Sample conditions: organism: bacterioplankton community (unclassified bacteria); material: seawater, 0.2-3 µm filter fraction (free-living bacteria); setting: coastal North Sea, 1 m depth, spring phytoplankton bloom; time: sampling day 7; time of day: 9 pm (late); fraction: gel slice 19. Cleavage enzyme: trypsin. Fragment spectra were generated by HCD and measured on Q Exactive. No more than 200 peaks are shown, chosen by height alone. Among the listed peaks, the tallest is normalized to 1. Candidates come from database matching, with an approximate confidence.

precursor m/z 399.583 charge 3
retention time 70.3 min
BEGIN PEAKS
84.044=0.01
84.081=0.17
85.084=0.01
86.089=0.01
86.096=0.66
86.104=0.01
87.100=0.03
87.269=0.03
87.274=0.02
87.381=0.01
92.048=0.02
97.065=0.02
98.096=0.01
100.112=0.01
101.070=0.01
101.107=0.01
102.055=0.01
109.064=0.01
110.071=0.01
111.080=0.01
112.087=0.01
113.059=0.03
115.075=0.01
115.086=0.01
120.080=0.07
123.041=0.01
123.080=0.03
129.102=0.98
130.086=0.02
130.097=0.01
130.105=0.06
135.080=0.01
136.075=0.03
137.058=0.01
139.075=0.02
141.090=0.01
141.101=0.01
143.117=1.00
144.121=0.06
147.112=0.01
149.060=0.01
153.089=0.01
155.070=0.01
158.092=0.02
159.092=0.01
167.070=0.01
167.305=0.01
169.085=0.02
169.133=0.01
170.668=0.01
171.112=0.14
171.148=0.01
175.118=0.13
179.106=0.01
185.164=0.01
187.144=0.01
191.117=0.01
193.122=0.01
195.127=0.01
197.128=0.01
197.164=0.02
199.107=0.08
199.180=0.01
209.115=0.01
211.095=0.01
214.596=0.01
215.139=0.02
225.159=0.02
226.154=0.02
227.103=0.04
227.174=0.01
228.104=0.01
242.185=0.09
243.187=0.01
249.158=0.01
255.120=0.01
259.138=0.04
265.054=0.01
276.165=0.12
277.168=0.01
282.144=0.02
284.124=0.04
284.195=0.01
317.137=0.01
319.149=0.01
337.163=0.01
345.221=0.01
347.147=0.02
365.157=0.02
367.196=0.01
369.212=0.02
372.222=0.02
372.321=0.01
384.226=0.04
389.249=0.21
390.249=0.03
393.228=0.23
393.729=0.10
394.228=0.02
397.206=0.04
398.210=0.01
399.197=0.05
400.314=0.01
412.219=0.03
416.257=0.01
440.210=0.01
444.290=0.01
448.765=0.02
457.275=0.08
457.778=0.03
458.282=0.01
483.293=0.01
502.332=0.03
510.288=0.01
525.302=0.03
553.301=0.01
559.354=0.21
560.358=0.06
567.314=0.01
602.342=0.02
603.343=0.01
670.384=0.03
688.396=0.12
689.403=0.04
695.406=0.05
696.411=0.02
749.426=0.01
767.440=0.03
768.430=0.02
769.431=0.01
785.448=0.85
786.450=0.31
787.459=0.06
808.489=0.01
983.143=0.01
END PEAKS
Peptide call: AVLKPEGLLTR
Conf.: 0.99
Modifications: none
Calculated mass: 1195.7289 Da
Share of listed intensity explained: 73%
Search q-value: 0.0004
Fragment matches: 84.04 [immonium E-H2O]; 84.08 [immonium K-NH3]; 85.08 [immonium K-NH3 isotope]; 86.10 [immonium L/I]; 87.10 [immonium L/I isotope]; 101.11 [immonium K]; 102.06 [immonium E]; 112.09 [immonium R-NH3]; 143.12 [a(2)]; 144.12 [a(2) isotope]; 158.09 [y(1)-NH3]; 171.11 [b(2)]; 175.12 [y(1)]; 187.14 [internal-LT-CO]; 195.13 [y(3)++]; 197.13 [internal-LT-H2O]; 199.11 [internal-PE-CO]; 199.18 [internal-LL-CO]; 215.14 [internal-LT]; 226.15 [internal-KP]; 227.10 [internal-PE]; 227.17 [internal-LL]; 228.10 [internal-PE isotope]; 242.19 [internal-LK]; 243.19 [internal-LK isotope]; 259.14 [y(2)-NH3]; 276.17 [y(2)]; 277.17 [y(2) isotope]; 284.12 [internal-PEG]; 284.20 [b(3)]; 372.22 [y(3)-NH3]; 384.23 [y(7)-H2O++]; 389.25 [y(3)]; 390.25 [y(3) isotope]; 393.23 [y(7)++]; 393.73 [y(7)++ isotope]; 394.23 [y(7)++ 2nd isotope]; 397.21 [internal-PEGL]; 398.21 [internal-PEGL isotope]; 412.22 [internal-KPEG]; 448.77 [y(8)-NH3++]; 457.28 [y(8)++]; 457.78 [y(8)++ isotope]; 458.28 [y(8)++ 2nd isotope]; 502.33 [y(4)]; 510.29 [internal-PEGLL]; 559.35 [y(5)]; 560.36 [y(5) isotope]; 670.38 [y(6)-H2O]; 688.40 [y(6)]; 689.40 [y(6) isotope]; 695.41 [b(7)]; 696.41 [b(7) isotope]; 767.44 [y(7)-H2O]; 785.45 [y(7)]; 786.45 [y(7) isotope]; 787.46 [y(7) 2nd isotope]; 808.49 [b(8)]